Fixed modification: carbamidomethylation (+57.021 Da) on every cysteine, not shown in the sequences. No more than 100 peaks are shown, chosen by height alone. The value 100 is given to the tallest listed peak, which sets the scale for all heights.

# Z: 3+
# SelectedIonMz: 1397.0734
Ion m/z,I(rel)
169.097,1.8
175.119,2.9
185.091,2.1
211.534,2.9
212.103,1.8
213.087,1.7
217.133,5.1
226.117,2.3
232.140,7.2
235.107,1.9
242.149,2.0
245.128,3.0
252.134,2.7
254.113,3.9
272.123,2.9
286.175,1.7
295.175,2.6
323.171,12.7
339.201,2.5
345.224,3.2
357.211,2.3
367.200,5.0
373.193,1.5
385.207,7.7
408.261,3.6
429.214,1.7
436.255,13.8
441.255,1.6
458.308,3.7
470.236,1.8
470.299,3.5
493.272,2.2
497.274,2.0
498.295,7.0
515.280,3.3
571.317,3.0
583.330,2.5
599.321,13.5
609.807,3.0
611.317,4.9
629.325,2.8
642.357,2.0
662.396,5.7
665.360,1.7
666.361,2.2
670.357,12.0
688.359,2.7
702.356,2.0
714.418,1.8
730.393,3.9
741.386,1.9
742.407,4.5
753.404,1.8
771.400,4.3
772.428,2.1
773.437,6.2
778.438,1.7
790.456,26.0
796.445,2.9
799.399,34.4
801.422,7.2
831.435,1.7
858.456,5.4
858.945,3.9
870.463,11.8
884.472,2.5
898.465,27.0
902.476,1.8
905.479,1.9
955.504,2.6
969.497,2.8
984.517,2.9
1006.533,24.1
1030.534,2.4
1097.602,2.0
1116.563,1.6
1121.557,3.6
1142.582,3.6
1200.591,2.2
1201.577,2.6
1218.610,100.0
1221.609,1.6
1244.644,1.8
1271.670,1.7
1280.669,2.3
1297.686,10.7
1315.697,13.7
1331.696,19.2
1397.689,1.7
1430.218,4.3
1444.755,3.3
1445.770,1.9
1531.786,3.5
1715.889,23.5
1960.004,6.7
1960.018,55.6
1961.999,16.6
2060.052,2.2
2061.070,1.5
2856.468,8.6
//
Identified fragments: 175.119: y1, 232.140: y2, 345.224: y3, 458.308: y4, 662.396: y6, 790.456: y7, 905.479: y8, 1006.533: y9, 1121.557: y10, 1218.610: y11, 609.807: y11 2+, 1331.696: y12, 1715.889: y16, 858.456: y16 2+, 1960.018: y18, 286.175: b3, 515.280: b5, 796.445: b8, 984.517: b10, 1097.602: b11, 1315.697: b13, 773.437: y7-NH3, 1200.591: y11-H2O, 1201.577: y11-NH3, 801.422: y15-NH3 2+, 2856.468: y27-NH3, 497.274: b5-H2O, 665.360: b7-H2O, 778.438: b8-H2O, 1297.686: b13-H2O, 169.097: internal PA, 185.091: internal PS, 213.087: internal PD, 217.133: internal ML-CO, 235.107: internal YA, 242.149: internal LQ, 245.128: internal ML, 254.113: internal PSS-H2O, 272.123: internal PSS, 339.201: internal PALG, 373.193: internal ALGM, 385.207: internal PSSL, 429.214: internal FAPP(ox), 441.255: internal VPFP, 470.236: internal PALGM, 498.295: internal PSSLL, 583.330: internal PALGML, 629.325: internal PFPSSL, 666.361: b7-H2O isotope, 858.945: y16 2+ isotope
Call: TALQTPALGMLFAPP(ox)GALYAEVPFPSSLLPDTDQGFLLGR selected as M+1
Match confidence: fairly high
Other contenders: TALQTPALGMLFAP(ox)PGALYAEVPFPSSLLPDTDQGFLLGR selected as M+1, very low
Too few site-determining ions to place the modification firmly.
PTMs: oxidation on P15
Elemental formula: C194H299N45O56S
Theoretical neutral mass: 4187.1653 Da
Bonds covered: 19 of 39

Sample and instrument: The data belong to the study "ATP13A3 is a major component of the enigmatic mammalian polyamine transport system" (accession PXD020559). Sample source (organism): Cricetulus griseus. Experimental condition: strain: CHO cells; material: cells; extract: membrane fraction. The sample was digested using trypsin. Note that the instrument was Q Exactive HF. Fragment peaks have been charge-reduced to 1+ wherever their charge could be determined.